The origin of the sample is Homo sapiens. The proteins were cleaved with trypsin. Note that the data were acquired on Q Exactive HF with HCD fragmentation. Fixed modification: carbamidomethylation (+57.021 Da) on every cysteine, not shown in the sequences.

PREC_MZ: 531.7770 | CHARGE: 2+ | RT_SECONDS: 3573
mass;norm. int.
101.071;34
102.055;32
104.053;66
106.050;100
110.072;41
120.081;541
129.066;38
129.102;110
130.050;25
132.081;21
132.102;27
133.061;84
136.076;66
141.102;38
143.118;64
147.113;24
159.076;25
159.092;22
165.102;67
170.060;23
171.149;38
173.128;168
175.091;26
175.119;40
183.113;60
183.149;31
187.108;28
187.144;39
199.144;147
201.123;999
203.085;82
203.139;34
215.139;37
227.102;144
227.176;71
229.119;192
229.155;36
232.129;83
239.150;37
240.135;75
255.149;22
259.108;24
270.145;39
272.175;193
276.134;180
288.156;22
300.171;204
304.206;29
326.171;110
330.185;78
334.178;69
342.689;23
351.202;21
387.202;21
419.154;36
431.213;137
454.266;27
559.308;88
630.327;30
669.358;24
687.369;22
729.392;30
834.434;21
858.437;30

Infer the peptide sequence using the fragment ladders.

The precursor at m/z 531.7770 with charge 2+ has a neutral mass of 1061.539 Da.

Reading from the C-terminal end, the y series starts at water plus a proton (19.018):
y1 106.050: +87.032 = S
y? 431.213: +325.163 = residues not identified by this step
y? 559.308: +128.095 = K
y? 687.369: +128.061 = Q
y? 834.434: +147.065 = F
From the last y ion to the intact peptide (MH+): 228.11 = a gap that may be D + L/I, or E + V, or M + P (this step gives no order)

b series read N-terminus first; origin at a proton (1.007):
b2 229.119: +228.112 = a gap that may be D + L/I, or E + V, or M + P (this step gives no order)
b? 729.392: +500.273 = residues not identified by this step
b? 858.437: +129.045 = E
The last b ion falls 186.10 short of MH+ minus water, which corresponds to a gap that may be W, or S + V (this step gives no order)

Across the two ladders, b 729.392 to the complement of y 431.213: 97.05 = P
Across the two ladders, b 858.437 to the complement of y 106.050: 99.07 = V

Sequence with mass gaps: <228.112>FQKPEVS.

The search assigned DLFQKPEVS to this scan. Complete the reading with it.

228.112: DL, 228.111 by calculation
Its calculated mass is 1061.539 Da, and the precursor gives 1061.539.

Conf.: 99%
Peak assignments:
201.123 a2
120.081 immonium F
229.119 b2
276.134 internal FQ
227.102 internal PE
431.213 y4
326.171 internal PEV
106.050 y1
559.308 y5
101.071 immonium Q
102.055 immonium E
858.437 b7
729.392 b6
187.108 y2-H2O
454.266 internal KPEV
669.358 y6-H2O
687.369 y6
834.434 y7